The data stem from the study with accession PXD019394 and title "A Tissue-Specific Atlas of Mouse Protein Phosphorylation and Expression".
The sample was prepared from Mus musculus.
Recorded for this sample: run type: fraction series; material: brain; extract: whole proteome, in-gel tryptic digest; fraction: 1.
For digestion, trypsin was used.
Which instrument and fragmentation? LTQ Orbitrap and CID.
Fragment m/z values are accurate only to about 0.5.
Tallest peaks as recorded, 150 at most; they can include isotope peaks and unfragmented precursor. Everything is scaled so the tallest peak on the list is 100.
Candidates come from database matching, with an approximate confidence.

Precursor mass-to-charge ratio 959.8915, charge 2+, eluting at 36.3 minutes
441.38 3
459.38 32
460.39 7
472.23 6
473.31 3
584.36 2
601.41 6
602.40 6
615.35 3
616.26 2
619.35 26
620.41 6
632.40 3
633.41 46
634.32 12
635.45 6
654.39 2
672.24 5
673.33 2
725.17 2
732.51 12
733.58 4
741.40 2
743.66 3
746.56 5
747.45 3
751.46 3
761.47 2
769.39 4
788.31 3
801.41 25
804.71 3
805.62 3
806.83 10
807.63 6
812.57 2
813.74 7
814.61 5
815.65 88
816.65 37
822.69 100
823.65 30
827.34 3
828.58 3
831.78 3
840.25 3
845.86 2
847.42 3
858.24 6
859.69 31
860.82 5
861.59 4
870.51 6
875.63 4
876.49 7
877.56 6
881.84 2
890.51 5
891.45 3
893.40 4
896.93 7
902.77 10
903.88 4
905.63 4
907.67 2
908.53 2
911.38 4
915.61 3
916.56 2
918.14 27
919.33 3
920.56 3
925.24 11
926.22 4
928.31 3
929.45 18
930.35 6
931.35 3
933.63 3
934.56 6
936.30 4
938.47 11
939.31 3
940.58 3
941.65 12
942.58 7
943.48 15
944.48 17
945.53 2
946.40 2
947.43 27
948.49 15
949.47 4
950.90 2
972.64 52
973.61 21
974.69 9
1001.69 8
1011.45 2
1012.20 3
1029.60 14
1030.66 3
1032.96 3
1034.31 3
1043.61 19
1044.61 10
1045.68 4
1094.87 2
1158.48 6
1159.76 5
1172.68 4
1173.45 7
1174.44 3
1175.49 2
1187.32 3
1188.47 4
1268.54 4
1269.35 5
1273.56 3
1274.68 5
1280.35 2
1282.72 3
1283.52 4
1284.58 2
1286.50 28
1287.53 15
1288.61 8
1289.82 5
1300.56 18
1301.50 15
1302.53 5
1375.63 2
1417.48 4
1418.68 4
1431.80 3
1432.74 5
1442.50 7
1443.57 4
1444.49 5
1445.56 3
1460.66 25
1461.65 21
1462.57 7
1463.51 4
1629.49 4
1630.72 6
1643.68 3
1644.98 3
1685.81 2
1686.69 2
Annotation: y4 at 459.38, y5 at 633.41, y6 at 746.56, y7 at 875.63, y8 at 972.64, y9 at 1043.61, y10 at 1172.68, y13 at 1431.80, y15++ at 822.69, y16++ at 902.77, b9 at 947.43, b11 at 1173.45, b12 at 1286.50, b13 at 1460.66, b15 at 1685.81, y4-H2O at 441.38, b9-H2O at 929.45, b12-H2O at 1268.54, y4 isotope at 460.39, y5 isotope at 634.32, b9-H2O isotope at 930.35, b9 isotope at 948.49, y8 isotope at 973.61, y9 isotope at 1044.61, b11 isotope at 1174.44, b12 isotope at 1287.53, b13 isotope at 1461.65, b15 isotope at 1686.69
Candidate: DC[+57.0215]PDGSDEAPEIC[+71.0371]PQSK
How sure: 0.90
Modifications: carbamidomethylation on C2 and propionamide on C13 | Chemical formula: C76H119N21O33S2 | Precursor error: -1.9 ppm | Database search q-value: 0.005 | Protein: Prolow-density lipoprotein receptor-related protein 1 (Lrp1, Q91ZX7) | Order taken from the database: P3-D4, G5-D7, P14-Q15, S16-K17